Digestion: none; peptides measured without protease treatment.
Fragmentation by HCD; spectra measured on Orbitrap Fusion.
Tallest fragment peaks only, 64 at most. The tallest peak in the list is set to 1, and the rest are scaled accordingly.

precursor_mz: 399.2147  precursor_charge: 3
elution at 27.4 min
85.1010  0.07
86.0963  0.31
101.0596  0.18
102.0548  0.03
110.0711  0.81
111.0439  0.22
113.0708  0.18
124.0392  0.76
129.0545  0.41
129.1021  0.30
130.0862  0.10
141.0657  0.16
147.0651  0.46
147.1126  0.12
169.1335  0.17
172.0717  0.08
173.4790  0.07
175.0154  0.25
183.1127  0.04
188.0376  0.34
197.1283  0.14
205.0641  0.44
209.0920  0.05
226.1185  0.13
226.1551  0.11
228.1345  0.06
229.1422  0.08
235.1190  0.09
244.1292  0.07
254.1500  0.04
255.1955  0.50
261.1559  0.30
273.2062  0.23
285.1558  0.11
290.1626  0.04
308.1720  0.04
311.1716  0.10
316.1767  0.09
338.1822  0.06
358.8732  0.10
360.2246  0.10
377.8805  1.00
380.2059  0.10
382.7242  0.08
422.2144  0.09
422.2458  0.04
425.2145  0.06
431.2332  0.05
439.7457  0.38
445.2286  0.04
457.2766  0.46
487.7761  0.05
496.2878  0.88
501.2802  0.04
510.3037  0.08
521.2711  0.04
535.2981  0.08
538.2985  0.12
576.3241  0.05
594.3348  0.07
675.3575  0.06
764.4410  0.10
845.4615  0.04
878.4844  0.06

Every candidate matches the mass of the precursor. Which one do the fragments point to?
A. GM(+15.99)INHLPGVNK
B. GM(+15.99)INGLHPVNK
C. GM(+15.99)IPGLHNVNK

B, sequence GM(+15.99)INGLHPVNK. The b and y ion matches total 9 for A, 12 for B and 7 for C.

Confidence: 99%
What each peak is:
86.0963: imm L/I
110.0711: imm H
129.1021: y1-H2O
130.0862: y1-NH3
141.0657: b2-CH4SO
147.1126: y1
205.0641: b2
229.1422: y4^2+
244.1292: y2-NH3
254.1500: b3-CH4SO
261.1559: y2
285.1558: internal ING
308.1720: internal GLH
311.1716: internal PVN
360.2246: y3
377.8805: parent-CH4SO^3+
380.2059: y10^3+
382.7242: y7^2+
422.2144: internal NGLH
425.2145: b5-CH4SO
431.2332: y8-NH3^2+
439.7457: y8^2+
457.2766: y4
487.7761: y9-NH3^2+
496.2878: y9^2+
538.2985: b6-CH4SO
594.3348: y5
675.3575: b7-CH4SO
764.4410: y7
878.4844: y8